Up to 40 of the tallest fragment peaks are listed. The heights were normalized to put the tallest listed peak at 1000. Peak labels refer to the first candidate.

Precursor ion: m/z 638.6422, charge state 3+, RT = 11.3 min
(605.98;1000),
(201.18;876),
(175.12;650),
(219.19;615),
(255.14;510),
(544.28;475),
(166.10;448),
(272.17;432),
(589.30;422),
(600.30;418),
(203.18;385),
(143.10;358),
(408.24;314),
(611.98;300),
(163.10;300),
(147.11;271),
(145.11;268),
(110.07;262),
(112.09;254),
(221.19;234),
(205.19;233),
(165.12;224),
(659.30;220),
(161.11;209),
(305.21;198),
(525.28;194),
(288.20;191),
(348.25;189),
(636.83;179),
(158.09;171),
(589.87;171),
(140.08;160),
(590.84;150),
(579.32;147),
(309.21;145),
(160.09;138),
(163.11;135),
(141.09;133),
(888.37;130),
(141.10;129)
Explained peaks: 175.12 [y1], 272.17 [y2], 544.28 [y5], 659.30 [y6], 888.37 [y9], 309.21 [b2++], 158.09 [y1-NH3], 255.14 [y2-NH3], 408.24 [b4-H3PO4++], 579.32 [b8-H3PO4++], 636.83 [b9-H3PO4++], 605.98 [prec-H3PO4+++], 112.09 [imm R-NH3]
Sequence: [iTRAQ8plex]-RRES[Phospho]IGGDDQGSPR
Confidence in the match: 99%
Not ruled out: none
Mods: an iTRAQ 8-plex tag on the N-terminus and phosphorylation on S4
Bonds covered: 6 of 13
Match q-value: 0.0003
Taxon: Drosophila melanogaster
Residues whose order the peaks leave open: R1-R2, E3-I5, G6-D8, Q10-S12

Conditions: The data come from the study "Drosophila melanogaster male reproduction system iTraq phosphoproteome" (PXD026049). Source species: Drosophila melanogaster. Sample details: material: male reproductive system (testis, accessory gland, ejaculatory duct, ejaculatory bulb); extract: TiO2 phosphopeptide enrichment; mixed conditions: Wolbachia wMel-infected and uninfected males, 3 replicates each. Proteins were proteolysed with trypsin. The mass spectrometer used was Q Exactive HF, with HCD as the fragmentation method.